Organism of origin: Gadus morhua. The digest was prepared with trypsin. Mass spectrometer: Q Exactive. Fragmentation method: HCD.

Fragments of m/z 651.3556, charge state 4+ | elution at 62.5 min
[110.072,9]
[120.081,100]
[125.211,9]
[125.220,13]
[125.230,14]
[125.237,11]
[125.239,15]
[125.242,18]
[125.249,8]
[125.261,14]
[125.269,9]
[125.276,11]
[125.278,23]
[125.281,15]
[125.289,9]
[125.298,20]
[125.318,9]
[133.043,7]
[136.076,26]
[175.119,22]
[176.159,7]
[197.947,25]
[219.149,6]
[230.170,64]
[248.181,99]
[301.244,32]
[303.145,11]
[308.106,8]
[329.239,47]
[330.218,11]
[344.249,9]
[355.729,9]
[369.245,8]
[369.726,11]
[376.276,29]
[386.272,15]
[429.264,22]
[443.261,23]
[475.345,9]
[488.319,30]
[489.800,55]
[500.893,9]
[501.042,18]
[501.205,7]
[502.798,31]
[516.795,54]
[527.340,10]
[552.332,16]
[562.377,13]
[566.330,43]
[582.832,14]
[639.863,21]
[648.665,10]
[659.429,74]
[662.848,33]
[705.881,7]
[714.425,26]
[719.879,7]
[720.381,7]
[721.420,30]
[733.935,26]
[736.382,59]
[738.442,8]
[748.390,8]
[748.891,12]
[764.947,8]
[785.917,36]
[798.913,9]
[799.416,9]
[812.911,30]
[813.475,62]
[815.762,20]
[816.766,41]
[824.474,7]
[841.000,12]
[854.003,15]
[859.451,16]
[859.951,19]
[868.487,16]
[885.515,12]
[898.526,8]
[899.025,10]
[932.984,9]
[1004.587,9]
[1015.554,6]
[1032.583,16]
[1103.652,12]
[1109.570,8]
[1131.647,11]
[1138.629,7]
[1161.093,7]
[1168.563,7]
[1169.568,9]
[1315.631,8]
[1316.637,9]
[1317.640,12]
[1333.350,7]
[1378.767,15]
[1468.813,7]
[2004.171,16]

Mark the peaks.
120.081 (immonium F) | 133.043 (immonium C(cam)) | 136.076 (immonium Y) | 230.170 (cleaved tag) | 308.106 (internal FC[Carbamidomethyl]) | 330.218 (y(4)^2) | 369.726 (b(5)^2) | 376.276 (y(1)) | 386.272 (b(1)) | 443.261 (b(6)^2) | 475.345 (y(2)) | 489.800 (y(6)^2) | 516.795 (b(7)^2) | 562.377 (y(3)) | 566.330 (b(8)^2) | 582.832 (y(8)^2) | 639.863 (b(9)^2) | 648.665 (b(14)^3) | 659.429 (y(4)) | 662.848 (y(9)^2) | 719.879 (b(10)^2) | 720.381 (b(10)^2+i) | 721.420 (b(5)-17) | 736.382 (y(10)^2) | 738.442 (b(5)) | 748.390 (b(11)^2) | 748.891 (b(11)^2+i) | 785.917 (y(11)^2) | 812.911 (b(12)^2) | 859.451 (y(12)^2) | 859.951 (y(12)^2+i) | 868.487 (b(6)-17) | 885.515 (b(6)) | 932.984 (y(13)^2) | 1004.587 (a(7)) | 1015.554 (b(7)-17) | 1032.583 (b(7)) | 1103.652 (a(8)) | 1131.647 (b(8))

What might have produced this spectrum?
[TMT6plex]-RPPSAFFVFC[Carbamidomethyl]GEYRPSVK[TMT6plex] (prob. 99%)

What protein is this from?
HMG box domain-containing protein (A0A8C5F6T4), residues 179 to 196.